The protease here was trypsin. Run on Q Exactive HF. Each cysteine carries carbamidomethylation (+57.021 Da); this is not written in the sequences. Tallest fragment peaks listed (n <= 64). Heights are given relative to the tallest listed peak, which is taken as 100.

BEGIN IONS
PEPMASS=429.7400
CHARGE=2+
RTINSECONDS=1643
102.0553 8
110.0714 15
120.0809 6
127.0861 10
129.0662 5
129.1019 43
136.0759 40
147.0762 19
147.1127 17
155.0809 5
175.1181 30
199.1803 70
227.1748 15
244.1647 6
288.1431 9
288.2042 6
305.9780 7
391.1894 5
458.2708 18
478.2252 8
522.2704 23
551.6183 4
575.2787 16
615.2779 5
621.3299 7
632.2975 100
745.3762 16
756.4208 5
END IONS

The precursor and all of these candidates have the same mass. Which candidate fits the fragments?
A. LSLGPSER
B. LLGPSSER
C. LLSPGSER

B
Series b and y, matched ions: 3 for A, 8 for B and 5 for C.

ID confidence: firm
Annotated peaks:
- 102.06: imm E
- 127.09: GP-CO internal
- 155.08: GP internal
- 175.12: y1
- 199.18: a2
- 227.17: b2
- 288.14: y5 2+
- 391.19: y3
- 478.23: y4
- 575.28: y5
- 615.28: y6-NH3
- 632.30: y6
- 745.38: y7